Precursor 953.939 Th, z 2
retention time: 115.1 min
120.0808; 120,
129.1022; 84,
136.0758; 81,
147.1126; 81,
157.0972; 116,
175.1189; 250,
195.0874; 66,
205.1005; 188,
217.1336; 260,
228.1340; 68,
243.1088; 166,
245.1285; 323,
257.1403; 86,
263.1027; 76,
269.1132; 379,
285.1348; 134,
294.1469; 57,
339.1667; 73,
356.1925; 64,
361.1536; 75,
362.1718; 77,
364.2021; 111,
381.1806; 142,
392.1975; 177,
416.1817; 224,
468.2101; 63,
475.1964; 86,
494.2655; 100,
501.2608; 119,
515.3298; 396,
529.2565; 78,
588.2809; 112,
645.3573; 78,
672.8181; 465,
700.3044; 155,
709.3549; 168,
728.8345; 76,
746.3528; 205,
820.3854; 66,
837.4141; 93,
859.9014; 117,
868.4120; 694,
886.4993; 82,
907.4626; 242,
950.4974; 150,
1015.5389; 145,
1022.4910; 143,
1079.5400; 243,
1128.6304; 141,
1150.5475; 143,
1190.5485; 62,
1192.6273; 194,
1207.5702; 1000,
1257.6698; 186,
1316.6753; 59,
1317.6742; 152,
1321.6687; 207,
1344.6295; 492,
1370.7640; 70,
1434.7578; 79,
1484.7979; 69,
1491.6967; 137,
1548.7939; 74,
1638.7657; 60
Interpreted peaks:
175.12,y1
515.33,y4
907.46,y7
1022.49,y8
1150.55,y9
1207.57,y10
1344.63,y11
672.82,y11^2+
1491.70,y12
746.35,y12^2+
1638.77,y13
868.41,y14^2+
269.11,b2
416.18,b3
700.30,b5
1190.55,y10-NH3
859.90,y14-NH3^2+
195.09,int. HG
217.13,int. PF-CO
245.13,int. PF
257.14,int. FH-CO
285.13,int. FH
392.20,int. PFF
529.26,int. PFFH
120.08,imm. F
136.08,imm. Y
Likeliest peptide: (ac)-EPFFHGQDNYDQLVR, strong
Calculated mass: 1905.8646 Da | Matched intensity: 61% | Backbone bonds with an ion: 10 of 14 | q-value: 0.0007 | Taxon: Homo sapiens | Order not fixed by the main ion series: N9-D11, Q12-V14

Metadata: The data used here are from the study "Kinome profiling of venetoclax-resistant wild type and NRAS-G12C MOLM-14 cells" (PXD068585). Sample source (organism): Homo sapiens. The enzyme used for digestion was trypsin. Precursors were fragmented using HCD; instrument: Q Exactive HF.